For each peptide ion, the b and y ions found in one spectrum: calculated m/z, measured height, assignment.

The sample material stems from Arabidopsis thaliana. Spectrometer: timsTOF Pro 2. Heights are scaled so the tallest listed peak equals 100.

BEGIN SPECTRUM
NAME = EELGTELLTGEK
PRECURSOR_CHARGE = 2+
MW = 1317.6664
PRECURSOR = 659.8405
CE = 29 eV
333.177 : 100 "y3"
372.177 : 71 "b3"
429.198 : 55 "b4"
434.225 : 82 "y4"
547.309 : 65 "y5"
659.288 : 61 "b6"
660.393 : 58 "y6"
789.435 : 53 "y7"
890.483 : 42 "y8"
947.504 : 18 "y9"
1060.589 : 39 "y10"
END SPECTRUM

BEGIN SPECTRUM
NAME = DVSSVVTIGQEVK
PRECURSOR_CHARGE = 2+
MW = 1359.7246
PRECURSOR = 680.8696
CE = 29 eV
215.103 : 35 "b2"
246.181 : 77 "y2"
389.167 : 45 "b4"
488.235 : 100 "b5"
503.282 : 53 "y4"
560.304 : 48 "y5"
587.304 : 63 "b6"
673.388 : 93 "y6"
774.436 : 37 "y7"
873.504 : 77 "y8"
972.572 : 46 "y9"
1059.604 : 56 "y10"
1146.636 : 29 "y11"
END SPECTRUM

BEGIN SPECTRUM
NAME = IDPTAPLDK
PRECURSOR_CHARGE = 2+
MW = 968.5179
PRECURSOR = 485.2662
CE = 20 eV
326.171 : 86 "b3"
472.277 : 86 "y4"
543.314 : 57 "y5"
595.309 : 70 "b6"
644.361 : 100 "y6"
741.414 : 50 "y7"
856.441 : 58 "y8"
END SPECTRUM

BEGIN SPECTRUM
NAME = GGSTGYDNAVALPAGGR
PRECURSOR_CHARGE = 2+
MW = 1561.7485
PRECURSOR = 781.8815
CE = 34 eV
289.162 : 79 "y3"
457.252 : 89 "y5"
570.336 : 100 "y6"
641.373 : 86 "y7"
740.441 : 54 "y8"
811.478 : 55 "y9"
823.322 : 79 "b9"
1040.548 : 29 "y11"
END SPECTRUM

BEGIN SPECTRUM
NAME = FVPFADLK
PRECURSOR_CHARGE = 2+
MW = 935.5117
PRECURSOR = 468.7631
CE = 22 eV
247.144 : 86 "b2"
260.197 : 66 "y2"
446.261 : 100 "y4"
593.329 : 42 "y5"
690.382 : 91 "y6"
END SPECTRUM

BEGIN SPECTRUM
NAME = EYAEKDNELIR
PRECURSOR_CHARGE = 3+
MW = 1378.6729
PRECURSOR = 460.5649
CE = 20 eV
288.203 : 83 "y2"
401.287 : 29 "y3"
444.251 : 100 "y7^2"
508.772 : 35 "y8^2"
530.330 : 69 "y4"
544.291 : 80 "y9^2"
625.822 : 52 "y10^2"
644.373 : 47 "y5"
759.400 : 40 "y6"
850.358 : 25 "b7"
887.495 : 31 "y7"
END SPECTRUM

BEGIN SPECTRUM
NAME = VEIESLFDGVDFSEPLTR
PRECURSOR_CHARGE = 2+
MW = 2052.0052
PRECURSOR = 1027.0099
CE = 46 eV
229.118 : 43 "b2"
342.202 : 37 "b3"
471.245 : 4 "b4"
486.303 : 100 "y4"
558.277 : 7 "b5"
615.346 : 17 "y5"
671.361 : 45 "b6"
702.378 : 22 "y6"
818.429 : 13 "b7"
849.446 : 17 "y7"
933.456 : 10 "b8"
964.473 : 30 "y8"
990.478 : 38 "b9"
1063.542 : 34 "y9"
1089.546 : 18 "b10"
1120.563 : 31 "y10"
1235.590 : 27 "y11"
1382.659 : 40 "y12"
1495.743 : 25 "y13"
END SPECTRUM